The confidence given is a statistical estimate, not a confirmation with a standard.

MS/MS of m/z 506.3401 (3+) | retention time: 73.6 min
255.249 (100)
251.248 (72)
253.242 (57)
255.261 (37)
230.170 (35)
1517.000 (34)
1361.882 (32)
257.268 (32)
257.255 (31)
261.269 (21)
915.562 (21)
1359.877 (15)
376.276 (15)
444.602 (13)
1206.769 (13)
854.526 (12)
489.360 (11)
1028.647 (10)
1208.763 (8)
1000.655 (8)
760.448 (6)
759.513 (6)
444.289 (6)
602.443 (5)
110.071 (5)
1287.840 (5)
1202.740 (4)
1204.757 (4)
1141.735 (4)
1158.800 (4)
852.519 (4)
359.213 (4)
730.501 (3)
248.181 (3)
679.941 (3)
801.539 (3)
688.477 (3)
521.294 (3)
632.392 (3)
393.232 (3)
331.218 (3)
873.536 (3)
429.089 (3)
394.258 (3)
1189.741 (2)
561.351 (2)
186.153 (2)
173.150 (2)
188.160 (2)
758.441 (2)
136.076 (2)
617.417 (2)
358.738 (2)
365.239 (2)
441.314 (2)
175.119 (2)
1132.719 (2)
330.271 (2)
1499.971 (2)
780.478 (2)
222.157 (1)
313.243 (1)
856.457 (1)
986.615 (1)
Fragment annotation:
| m/z | ion |
|---|---|
| 376.276 | y1 |
| 489.360 | y2 |
| 602.443 | y3 |
| 730.501 | y4 |
| 801.539 | y5 |
| 1158.800 | y6 |
| 359.213 | b1 |
| 358.738 | b2++ |
| 394.258 | b3++ |
| 915.562 | b4 |
| 1028.647 | b5 |
| 1141.735 | b6 |
| 331.218 | a1 |
| 688.477 | a2 |
| 759.513 | a3 |
| 1000.655 | a5 |
| 1517.000 | precursor |
| 230.170 | cleaved tag |
Shortlist:
* [TMT6plex]-EK[TMT6plex]AQILK[TMT6plex]	highly likely
Chemical formula: C61[13C]12H128N13[15N]3O17
Theoretical neutral mass: 1515.9957 Da
Bonds covered: 6 of 6
Source protein: Alpha-aminoadipic semialdehyde synthase, mitochondrial (A0A3Q2FFP1)
Protein positions: 420-426
Species: Cyprinodon variegatus
Order not shown by the fragments: none

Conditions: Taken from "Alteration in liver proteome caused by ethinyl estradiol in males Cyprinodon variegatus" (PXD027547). Source organism: Cyprinodon variegatus. Sample conditions: run type: fraction series; material: liver; sex: male; TMT mix: 5 ethinyl estradiol 100 ng/L pools and 5 solvent control (DMSO) pools; time: 7 days exposure. Digest: trypsin. Tandem mass spectra were obtained on LTQ Orbitrap Elite.